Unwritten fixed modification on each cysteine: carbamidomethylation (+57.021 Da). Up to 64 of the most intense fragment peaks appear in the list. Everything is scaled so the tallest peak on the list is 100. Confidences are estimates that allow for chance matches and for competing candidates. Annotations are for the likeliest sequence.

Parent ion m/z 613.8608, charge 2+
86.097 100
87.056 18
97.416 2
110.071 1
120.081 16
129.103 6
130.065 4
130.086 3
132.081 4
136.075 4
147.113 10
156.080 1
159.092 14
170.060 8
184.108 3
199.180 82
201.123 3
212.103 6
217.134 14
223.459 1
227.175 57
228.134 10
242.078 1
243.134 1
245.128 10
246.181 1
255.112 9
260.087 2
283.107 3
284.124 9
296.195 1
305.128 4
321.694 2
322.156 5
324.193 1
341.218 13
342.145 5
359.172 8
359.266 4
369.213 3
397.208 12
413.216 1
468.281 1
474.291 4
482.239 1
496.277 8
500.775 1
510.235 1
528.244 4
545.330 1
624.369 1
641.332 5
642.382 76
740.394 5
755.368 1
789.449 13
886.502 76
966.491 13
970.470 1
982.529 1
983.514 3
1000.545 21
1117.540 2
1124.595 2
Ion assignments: 86.10 (imm L/I) | 87.06 (imm N) | 120.08 (imm F) | 129.10 (y1-H2O+) | 130.09 (y1-NH3+) | 147.11 (y1+) | 184.11 (int(NP-CO)) | 199.18 (a2+) | 212.10 (int(NP)) | 217.13 (int(PF-CO)) | 227.18 (b2+) | 228.13 (int(LN)) | 245.13 (int(PF)) | 246.18 (y2+) | 284.12 (int(PAD)) | 321.69 (y6++) | 324.19 (b3-NH3+) | 341.22 (b3+) | 359.17 (int(NPF)) | 359.27 (y3+) | 397.21 (int(PADL)) | 413.22 (int(PFPA)) | 474.29 (y4+) | 496.28 (int(PADLV)) | 500.78 (y9++) | 528.24 (int(PFPAD)) | 545.33 (y5+) | 624.37 (y6-H2O+) | 641.33 (int(PFPADL)) | 642.38 (y6+) | 789.45 (y7+) | 886.50 (y8+) | 982.53 (y9-H2O+) | 983.51 (y9-NH3+) | 1000.55 (y9+)
Sequence: LLNPFPADLVK (prob. 99%)
Modifications: none | Calculated mass: 1225.7071 Da | Matched intensity: 85% | Bonds covered: 9 of 10 | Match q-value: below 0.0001 | Taxon: Nitrososphaera viennensis

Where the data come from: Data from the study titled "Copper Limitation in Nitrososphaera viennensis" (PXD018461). Sampled organism(s): Nitrososphaera viennensis EN76. The sample: strain: EN76; material: cells; treatment: copper limitation (TETA chelator); time: 13 days; extract: TRIzol protein extract. The proteins underwent trypsin digestion. Instrument: Q Exactive Plus. Note that fragments of known charge are reported as if singly charged.